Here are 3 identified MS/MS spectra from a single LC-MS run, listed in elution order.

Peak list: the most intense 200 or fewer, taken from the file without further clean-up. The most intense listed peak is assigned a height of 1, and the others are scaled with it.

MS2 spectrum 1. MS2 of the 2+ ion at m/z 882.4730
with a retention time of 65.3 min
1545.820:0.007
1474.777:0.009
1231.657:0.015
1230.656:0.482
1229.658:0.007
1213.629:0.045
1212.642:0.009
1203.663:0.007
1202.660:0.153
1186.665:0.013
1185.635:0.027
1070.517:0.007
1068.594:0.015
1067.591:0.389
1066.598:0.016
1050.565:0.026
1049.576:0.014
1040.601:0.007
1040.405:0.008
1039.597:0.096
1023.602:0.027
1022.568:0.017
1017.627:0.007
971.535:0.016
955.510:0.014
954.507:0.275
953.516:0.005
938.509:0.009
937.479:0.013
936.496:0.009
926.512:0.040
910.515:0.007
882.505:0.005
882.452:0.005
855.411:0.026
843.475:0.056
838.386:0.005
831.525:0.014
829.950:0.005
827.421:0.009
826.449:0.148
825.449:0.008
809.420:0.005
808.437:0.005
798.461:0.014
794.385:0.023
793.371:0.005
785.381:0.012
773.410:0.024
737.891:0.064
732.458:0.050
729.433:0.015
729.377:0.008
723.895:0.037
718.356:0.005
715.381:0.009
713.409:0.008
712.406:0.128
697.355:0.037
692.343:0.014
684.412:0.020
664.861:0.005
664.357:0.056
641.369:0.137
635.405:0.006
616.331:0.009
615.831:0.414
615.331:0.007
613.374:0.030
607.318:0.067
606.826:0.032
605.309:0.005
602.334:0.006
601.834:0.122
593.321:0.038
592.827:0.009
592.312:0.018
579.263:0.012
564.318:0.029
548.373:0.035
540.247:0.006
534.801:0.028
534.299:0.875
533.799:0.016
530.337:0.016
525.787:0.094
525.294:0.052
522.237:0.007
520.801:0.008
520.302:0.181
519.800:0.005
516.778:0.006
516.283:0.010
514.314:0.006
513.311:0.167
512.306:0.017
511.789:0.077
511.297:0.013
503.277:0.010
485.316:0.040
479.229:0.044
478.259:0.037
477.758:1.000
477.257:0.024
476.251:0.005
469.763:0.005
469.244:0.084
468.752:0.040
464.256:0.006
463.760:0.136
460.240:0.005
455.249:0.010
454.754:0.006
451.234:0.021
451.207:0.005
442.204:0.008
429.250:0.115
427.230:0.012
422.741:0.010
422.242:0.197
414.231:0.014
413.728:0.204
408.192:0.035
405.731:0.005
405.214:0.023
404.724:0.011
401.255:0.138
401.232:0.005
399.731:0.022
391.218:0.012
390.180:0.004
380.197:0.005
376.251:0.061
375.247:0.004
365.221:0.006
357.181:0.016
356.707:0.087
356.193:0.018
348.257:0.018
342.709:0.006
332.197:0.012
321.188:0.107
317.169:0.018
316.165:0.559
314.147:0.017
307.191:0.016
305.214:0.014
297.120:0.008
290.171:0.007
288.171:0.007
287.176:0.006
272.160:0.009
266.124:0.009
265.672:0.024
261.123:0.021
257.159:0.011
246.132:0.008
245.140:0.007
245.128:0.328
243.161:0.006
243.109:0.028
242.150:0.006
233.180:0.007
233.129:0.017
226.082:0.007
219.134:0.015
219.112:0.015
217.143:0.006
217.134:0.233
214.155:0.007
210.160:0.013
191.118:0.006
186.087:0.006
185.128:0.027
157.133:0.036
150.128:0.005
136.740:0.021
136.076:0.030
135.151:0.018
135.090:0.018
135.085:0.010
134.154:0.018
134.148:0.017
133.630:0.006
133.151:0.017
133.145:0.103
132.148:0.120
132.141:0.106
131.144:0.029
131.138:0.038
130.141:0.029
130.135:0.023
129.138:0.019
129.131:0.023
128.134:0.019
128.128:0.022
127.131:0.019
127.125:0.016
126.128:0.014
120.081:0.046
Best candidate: (tmtpro)-AHQANQLYPFAIS
How sure: 0.99
PTMs: a TMTpro tag on the N-terminus | Calculated monoisotopic mass: 1762.9327 Da | Neutral mass: 1762.931 Da
Peak annotations: b6^2 = 477.758 | int(PFA) = 316.165 | b8 = 1230.656 | b8^2 = 615.831 | b7 = 1067.591 | int(PF) = 245.128 | b6 = 954.507 | int(PF-CO) = 217.134 | b2 = 513.311 | a8 = 1202.660 | b5 = 826.449 | b3 = 641.369 | b4 = 712.406 | tag reporter = 132.148 | int(PFAI) = 429.250 | tag reporter = 132.141 | tag reporter = 133.145 | a7 = 1039.597 | b7-NH3^2 = 525.787 | b6-NH3^2 = 469.244 | b8-NH3^2 = 607.318 | b10^2 = 737.891 | b1 = 376.251 | b9^2 = 664.357 | b7-H2O^2 = 525.294 | Imm-F = 120.081 | b8-NH3 = 1213.629 | int(YPFA) = 479.229 | a2 = 485.316 | a6 = 926.512 | b6-H2O^2 = 468.752 | tag reporter = 131.138 | b6^2 iso1 = 478.259 | y6 = 697.355 | int(AI-CO) = 157.133 | int(YPF) = 408.192 | b8-H2O^2 = 606.826 | Imm-Y = 136.076 | a3 = 613.374 | tag reporter = 131.144 | tag reporter = 130.141 | int(NQ) = 243.109 | int(AI) = 185.128 | b7-NH3 = 1050.565 | b11^2 = 773.410 | tag reporter = 130.135 | tag reporter = 129.131 | int(QLY) = 405.214 | tag reporter = 128.128 | int(YP) = 261.123 | a4 = 684.412 | tag reporter = 127.131 | tag reporter = 128.134 | tag reporter = 129.138 | a1 = 348.257 | tag reporter = 134.154 | int(NQL) = 356.193 | tag reporter = 135.151 | int(PFA) iso1 = 317.169 | int(YP-CO) = 233.129 | int(QAN) = 314.147 | tag reporter = 134.148 | tag reporter = 133.151 | tag reporter = 127.125 | y2 = 219.134 | int(FA) = 219.112 | b7 iso1 = 1068.594 | b8 iso1 = 1231.657 | b7-H2O = 1049.576 | tag reporter = 126.128 | b6 iso1 = 955.510 | cleaved tag = 305.214 | b6-NH3 = 937.479 | int(ANQL) = 427.230 | int(FAI) = 332.197 | y5-H2O = 516.283 | int(HQ) = 266.124 | b10 = 1474.777 | b8-H2O = 1212.642 | b8^2 iso1 = 616.331 | y3-H2O = 272.160 | b6-H2O = 936.496 | b10-NH3^2 = 729.377 | int(QANQ) = 442.204 | int(PF) iso1 = 246.132 | b4 iso1 = 713.409 | int(QL-CO) = 214.155 | a8 iso1 = 1203.663 | a7 iso1 = 1040.601 | b11 = 1545.820 | y3 = 290.171 | b2 iso1 = 514.314 | int(AN) = 186.087 | int(FA-CO) = 191.118 | int(QL) = 242.150 | b5-H2O = 808.437 | b12^2 = 829.950 | b5-NH3 = 809.420 | int(HQAN) = 451.207 | b9^2 iso1 = 664.861

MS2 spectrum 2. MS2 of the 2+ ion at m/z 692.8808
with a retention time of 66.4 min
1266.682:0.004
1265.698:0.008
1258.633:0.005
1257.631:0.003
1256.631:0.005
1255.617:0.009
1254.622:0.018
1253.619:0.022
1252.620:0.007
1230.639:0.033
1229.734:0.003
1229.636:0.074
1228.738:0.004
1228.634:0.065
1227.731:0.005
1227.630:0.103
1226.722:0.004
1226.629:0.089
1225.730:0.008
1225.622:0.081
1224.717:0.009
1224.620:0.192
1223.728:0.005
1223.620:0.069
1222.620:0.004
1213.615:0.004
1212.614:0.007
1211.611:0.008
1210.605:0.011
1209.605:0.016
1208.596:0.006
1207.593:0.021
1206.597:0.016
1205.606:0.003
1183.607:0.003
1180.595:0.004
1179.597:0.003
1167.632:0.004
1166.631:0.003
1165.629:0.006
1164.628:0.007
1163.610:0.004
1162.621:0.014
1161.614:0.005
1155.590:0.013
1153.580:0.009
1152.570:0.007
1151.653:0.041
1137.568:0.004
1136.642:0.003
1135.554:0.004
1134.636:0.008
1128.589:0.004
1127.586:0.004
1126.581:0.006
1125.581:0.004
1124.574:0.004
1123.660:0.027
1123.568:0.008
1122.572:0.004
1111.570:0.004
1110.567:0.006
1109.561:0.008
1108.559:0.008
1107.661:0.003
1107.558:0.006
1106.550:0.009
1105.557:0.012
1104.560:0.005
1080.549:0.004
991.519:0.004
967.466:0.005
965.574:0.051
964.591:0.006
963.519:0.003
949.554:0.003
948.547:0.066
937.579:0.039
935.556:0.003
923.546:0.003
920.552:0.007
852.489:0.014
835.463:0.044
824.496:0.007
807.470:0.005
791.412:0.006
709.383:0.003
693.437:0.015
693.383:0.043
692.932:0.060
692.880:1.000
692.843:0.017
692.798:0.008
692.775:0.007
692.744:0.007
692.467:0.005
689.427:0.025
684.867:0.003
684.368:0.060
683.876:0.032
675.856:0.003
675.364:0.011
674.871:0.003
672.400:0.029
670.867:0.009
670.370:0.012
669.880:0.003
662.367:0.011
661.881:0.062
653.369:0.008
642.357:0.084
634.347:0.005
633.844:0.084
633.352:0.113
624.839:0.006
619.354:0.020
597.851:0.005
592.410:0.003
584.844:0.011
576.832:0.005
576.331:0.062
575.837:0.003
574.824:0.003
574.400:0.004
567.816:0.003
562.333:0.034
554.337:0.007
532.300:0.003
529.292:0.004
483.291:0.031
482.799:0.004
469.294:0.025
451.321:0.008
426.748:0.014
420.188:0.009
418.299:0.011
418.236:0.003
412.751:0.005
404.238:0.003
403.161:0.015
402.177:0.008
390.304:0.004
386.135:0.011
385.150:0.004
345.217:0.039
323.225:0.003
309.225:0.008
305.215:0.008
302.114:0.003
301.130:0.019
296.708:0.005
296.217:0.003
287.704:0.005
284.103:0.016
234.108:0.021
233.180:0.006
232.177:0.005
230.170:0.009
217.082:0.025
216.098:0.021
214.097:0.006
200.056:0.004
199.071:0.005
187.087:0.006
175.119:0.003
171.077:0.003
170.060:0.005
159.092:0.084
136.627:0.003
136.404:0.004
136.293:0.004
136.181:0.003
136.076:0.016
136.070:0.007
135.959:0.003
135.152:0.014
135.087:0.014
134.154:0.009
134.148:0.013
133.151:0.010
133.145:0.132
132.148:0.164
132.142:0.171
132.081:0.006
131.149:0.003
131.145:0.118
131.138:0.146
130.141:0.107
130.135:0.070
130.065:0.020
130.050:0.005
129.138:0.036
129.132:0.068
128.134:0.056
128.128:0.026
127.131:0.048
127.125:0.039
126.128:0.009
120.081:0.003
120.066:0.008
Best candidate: (tmtpro)-LRDYIWNT
How sure: 0.99
PTMs: a TMTpro tag on the N-terminus | Calculated monoisotopic mass: 1383.7471 Da | Neutral mass: 1383.747 Da
Peak annotations: precursor^2 = 692.880 | tag reporter = 132.142 | tag reporter = 132.148 | tag reporter = 131.138 | tag reporter = 133.145 | tag reporter = 131.145 | b7^2 = 633.352 | tag reporter = 130.141 | Imm-W = 159.092 | tag reporter = 130.135 | tag reporter = 129.132 | b5-NH3 = 948.547 | b6^2 = 576.331 | precursor-NH3^2 = 684.368 | tag reporter = 128.134 | b5 = 965.574 | tag reporter = 127.131 | b4-NH3 = 835.463 | precursor^2 iso1 = 693.383 | b6 = 1151.653 | tag reporter = 127.125 | a5 = 937.579 | tag reporter = 129.138 | precursor-H2O^2 = 683.876 | b5^2 = 483.291 | b3-NH3 = 672.400 | a6 = 1123.660 | tag reporter = 128.128 | b3 = 689.427 | y2-NH3 = 217.082 | y2-H2O = 216.098 | y2 = 234.108 | Imm-Y = 136.076 | y3-NH3 = 403.161 | tag reporter = 135.152 | b4^2 = 426.748 | b4 = 852.489 | tag reporter = 134.148 | b1 = 418.299 | tag reporter = 133.151 | y3 = 420.188 | tag reporter = 126.128 | tag reporter = 134.154 | b6-NH3 = 1134.636 | y3-H2O = 402.177 | y1 = 120.066 | cleaved tag = 305.215 | b7 = 1265.698 | a4 = 824.496 | b7-NH3^2 = 624.839 | y7 = 967.466 | b6^2 iso1 = 576.832 | a1 = 390.304 | b2 = 574.400 | b6-NH3^2 = 567.816 | b5-NH3 iso1 = 949.554 | precursor-NH3^2 iso1 = 684.867 | b4-NH3^2 = 418.236 | tag reporter = 131.149

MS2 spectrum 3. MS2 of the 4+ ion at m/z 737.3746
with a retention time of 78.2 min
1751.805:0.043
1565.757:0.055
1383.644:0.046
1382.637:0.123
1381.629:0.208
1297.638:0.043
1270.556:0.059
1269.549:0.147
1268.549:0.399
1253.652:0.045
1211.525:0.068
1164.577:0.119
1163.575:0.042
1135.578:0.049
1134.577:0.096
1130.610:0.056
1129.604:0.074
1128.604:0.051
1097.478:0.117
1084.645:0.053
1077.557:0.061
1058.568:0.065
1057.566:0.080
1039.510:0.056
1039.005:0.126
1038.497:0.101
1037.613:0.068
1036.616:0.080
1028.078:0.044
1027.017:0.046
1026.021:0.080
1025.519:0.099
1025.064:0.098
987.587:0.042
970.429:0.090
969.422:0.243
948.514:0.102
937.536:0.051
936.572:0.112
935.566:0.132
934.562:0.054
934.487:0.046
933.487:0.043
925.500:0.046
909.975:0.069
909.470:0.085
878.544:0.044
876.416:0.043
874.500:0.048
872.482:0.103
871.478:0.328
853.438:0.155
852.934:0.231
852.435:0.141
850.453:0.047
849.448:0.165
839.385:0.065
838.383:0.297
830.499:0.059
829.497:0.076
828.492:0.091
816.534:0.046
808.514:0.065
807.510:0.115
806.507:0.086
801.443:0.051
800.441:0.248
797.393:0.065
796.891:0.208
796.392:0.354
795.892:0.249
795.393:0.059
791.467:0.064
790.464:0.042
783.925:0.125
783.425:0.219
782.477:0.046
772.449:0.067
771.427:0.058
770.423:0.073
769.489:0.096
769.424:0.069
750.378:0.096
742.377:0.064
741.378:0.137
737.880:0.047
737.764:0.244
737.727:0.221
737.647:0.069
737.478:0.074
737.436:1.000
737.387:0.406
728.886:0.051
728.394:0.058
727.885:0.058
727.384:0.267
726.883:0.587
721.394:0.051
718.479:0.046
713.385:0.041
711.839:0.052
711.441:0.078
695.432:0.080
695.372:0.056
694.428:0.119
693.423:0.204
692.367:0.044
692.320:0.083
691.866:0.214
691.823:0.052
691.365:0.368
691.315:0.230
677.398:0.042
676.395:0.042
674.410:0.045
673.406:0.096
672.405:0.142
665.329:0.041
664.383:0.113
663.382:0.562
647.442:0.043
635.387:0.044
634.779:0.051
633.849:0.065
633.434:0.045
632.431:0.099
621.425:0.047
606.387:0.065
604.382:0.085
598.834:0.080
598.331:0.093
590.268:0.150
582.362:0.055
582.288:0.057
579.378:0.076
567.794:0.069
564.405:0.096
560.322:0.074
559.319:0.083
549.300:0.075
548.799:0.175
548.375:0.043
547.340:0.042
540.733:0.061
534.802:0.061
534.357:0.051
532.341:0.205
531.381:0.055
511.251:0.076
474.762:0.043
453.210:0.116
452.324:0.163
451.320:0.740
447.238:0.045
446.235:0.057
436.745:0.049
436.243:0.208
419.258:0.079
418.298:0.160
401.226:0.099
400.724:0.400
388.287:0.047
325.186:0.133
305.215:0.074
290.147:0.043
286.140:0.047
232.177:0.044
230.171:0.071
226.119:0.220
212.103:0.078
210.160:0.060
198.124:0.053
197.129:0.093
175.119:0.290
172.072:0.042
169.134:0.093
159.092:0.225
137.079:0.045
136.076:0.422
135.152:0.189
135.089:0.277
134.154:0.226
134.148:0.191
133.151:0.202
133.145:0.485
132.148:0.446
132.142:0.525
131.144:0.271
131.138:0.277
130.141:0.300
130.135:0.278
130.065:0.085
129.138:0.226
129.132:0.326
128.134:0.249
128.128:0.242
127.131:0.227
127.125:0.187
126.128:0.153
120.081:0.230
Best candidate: (tmtpro)-NLMHAPQVADAILGNQMFTHYDR
How sure: 0.99
PTMs: a TMTpro tag on the N-terminus | Calculated monoisotopic mass: 2945.4601 Da | Neutral mass: 2945.469 Da
Peak annotations: b11^2 = 726.883 | b3 = 663.382 | tag reporter = 132.142 | tag reporter = 133.145 | tag reporter = 132.148 | Imm-Y = 136.076 | b4^2 = 400.724 | y10 = 1268.549 | b10^2 = 691.365 | b5 = 871.478 | tag reporter = 129.132 | tag reporter = 130.141 | y6 = 838.383 | y1 = 175.119 | tag reporter = 130.135 | tag reporter = 131.138 | tag reporter = 131.144 | b11^2 iso1 = 727.384 | tag reporter = 128.134 | b4 = 800.441 | y7 = 969.422 | tag reporter = 128.128 | y5 = 691.315 | Imm-F = 120.081 | tag reporter = 127.131 | tag reporter = 134.154 | tag reporter = 129.138 | int(PQ) = 226.119 | b12^2 = 783.425 | b10^2 iso1 = 691.866 | b5^2 = 436.243 | y11 = 1381.629 | b2 = 532.341 | tag reporter = 133.151 | tag reporter = 134.148 | tag reporter = 135.152 | tag reporter = 127.125 | b7^2 = 548.799 | tag reporter = 126.128 | y4 = 590.268 | y10 iso1 = 1269.549 | int(PQV) = 325.186 | y18^2 iso1 = 1039.005 | b12^2 iso1 = 783.925 | y11 iso1 = 1382.637 | y8 = 1097.478 | y3 = 453.210 | b3 iso1 = 664.383 | b5 iso1 = 872.482 | y18^2 = 1038.497 | b4^2 iso1 = 401.226 | b8^2 = 598.331 | y7 iso1 = 970.429 | b8^2 iso1 = 598.834 | b1 = 419.258 | int(PQVAD) = 511.251 | b7^2 iso1 = 549.300 | cleaved tag = 305.215 | y9 = 1211.525 | a4 = 772.449 | y6 iso1 = 839.385 | b9^2 = 633.849 | y8-NH3^2 = 540.733 | y10 iso2 = 1270.556 | b11^2 iso3 = 728.394 | b11^2 iso2 = 727.885 | int(PQVADA) = 582.288 | y18^2 iso2 = 1039.510 | y13 = 1565.757 | int(PQ-CO) = 198.124 | b4 iso1 = 801.443 | y10^2 = 634.779 | b5^2 iso1 = 436.745 | int(VAD) = 286.140 | b15^2 = 925.500 | y11 iso2 = 1383.644 | Imm-Y iso1 = 137.079 | b10^2 iso2 = 692.367 | a3 = 635.387 | y2 = 290.147 | y15^2 = 876.416 | y15 = 1751.805 | int(GN) = 172.072

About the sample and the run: Sample organism: Mus musculus. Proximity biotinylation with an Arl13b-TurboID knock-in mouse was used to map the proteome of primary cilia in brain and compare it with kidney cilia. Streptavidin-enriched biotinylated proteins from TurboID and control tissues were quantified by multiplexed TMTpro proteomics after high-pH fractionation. Sample conditions: extract: streptavidin-enriched biotinylated proteins; fraction: fraction 8. Protease for the digest: trypsin. Fragmented by HCD.